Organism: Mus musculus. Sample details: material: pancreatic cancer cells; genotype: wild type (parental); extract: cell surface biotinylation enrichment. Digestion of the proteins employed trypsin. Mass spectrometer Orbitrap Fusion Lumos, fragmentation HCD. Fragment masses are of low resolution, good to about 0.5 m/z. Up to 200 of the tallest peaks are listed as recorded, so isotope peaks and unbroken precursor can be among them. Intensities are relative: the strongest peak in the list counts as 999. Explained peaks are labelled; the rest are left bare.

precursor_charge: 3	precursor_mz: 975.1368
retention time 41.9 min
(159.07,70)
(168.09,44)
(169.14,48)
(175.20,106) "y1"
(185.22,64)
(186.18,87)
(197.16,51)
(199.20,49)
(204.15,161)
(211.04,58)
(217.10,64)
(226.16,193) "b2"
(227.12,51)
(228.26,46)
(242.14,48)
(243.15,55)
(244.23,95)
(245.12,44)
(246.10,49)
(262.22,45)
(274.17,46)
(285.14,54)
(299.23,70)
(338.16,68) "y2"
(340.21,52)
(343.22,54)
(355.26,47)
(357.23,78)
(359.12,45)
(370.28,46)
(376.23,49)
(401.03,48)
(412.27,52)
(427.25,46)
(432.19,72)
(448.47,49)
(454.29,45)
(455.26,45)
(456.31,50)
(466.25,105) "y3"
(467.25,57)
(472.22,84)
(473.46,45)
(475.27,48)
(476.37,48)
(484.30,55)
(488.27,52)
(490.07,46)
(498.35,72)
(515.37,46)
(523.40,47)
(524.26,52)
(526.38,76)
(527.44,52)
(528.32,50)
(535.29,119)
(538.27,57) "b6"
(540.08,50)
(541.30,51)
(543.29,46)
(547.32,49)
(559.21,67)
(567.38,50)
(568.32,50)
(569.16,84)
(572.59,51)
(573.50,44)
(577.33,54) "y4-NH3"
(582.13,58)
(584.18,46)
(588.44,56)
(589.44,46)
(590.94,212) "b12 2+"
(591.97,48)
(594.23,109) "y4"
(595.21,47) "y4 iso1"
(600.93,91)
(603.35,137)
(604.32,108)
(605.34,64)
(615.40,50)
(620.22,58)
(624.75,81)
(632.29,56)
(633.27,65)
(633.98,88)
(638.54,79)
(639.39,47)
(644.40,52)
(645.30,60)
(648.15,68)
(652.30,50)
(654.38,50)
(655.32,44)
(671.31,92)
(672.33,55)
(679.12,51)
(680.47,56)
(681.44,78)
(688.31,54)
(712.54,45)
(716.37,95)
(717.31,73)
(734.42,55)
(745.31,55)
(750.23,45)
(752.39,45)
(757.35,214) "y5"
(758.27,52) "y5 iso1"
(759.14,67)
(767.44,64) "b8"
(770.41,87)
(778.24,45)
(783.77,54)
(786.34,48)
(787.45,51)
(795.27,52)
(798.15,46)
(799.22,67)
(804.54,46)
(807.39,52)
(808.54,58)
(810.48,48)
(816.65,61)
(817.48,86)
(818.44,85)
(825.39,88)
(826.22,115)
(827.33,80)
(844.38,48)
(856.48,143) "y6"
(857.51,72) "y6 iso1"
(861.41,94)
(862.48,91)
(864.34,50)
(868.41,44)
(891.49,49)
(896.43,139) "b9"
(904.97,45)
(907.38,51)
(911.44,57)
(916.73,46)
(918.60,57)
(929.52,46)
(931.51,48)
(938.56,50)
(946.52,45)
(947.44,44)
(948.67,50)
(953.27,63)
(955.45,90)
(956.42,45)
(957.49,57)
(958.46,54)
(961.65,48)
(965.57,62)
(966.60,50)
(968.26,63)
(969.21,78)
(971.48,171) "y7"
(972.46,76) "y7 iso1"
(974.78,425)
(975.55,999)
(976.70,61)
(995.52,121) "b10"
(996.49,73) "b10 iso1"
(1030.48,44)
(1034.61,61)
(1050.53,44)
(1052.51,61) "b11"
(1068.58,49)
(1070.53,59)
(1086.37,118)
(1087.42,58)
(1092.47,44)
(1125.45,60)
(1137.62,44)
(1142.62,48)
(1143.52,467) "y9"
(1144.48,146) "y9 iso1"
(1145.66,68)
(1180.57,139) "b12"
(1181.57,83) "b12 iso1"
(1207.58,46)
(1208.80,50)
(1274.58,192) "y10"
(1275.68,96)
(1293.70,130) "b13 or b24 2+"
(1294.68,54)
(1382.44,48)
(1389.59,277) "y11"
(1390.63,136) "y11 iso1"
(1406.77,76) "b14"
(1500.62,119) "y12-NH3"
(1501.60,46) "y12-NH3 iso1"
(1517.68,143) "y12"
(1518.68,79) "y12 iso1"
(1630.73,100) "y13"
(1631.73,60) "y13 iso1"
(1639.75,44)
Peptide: PKPGGTTQEVGQLLQDMGDDVYQQYR
Match confidence: near certain
Calculated monoisotopic mass: 2922.3818 Da
Precursor mass error: +2.3 ppm
Cleavages seen: 19 of 25
Organism: Mus musculus
Observed mass: 2922.389 Da
Specificity: one end was not made by the enzyme
Order not fixed by the main ion series: P1-K2, P3-T6, T7-Q8, G18-D19